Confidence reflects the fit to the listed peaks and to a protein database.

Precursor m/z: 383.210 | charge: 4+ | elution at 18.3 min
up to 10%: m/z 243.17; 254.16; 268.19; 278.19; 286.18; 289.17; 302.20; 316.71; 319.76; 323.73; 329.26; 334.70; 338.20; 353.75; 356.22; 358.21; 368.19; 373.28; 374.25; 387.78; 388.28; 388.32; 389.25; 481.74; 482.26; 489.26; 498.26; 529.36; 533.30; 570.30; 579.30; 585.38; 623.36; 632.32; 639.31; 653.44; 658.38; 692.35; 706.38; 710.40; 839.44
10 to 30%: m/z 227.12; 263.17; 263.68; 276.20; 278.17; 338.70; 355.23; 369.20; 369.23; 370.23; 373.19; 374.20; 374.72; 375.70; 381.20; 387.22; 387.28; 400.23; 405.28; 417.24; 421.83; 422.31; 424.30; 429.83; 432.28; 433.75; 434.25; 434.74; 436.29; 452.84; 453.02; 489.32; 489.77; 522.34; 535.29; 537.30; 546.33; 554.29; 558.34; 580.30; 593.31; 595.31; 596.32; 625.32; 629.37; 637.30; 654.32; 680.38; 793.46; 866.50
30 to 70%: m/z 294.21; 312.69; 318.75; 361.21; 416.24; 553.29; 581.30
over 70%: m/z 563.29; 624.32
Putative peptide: ARMGHALEEIKKF 99%
Modifications: none | Elemental formula: C68H112N20O18S | Calculated monoisotopic mass: 1528.8184 Da | Share of listed intensity explained: 29% | Bonds covered: 8 of 12 | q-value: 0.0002 | Species: Homo sapiens | Residues whose order the peaks leave open: A1-G4, K12-F13
Fragment matches:
b6	624.32
b5	553.29
b4	416.24
b6^2+	312.69
y2	294.21
y3	422.31
b7^2+	369.23
b8^2+	433.75
y4 or b5-H2O	535.29
b5 isotope	554.29
y6	793.46
b6 isotope	625.32
y3-NH3	405.28
b8	866.50
y2-H2O	276.20
y8^2+ or b9-H2O^2+	489.26
b9^2+	498.26

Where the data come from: Origin (species): Homo sapiens. Conditions of this sample: material: neural retina; clinical group: healthy (no visual impairment). Digestion protease: chymotrypsin. MS used: timsTOF Pro 2. Fragment masses are of low resolution, good to about 0.5 m/z.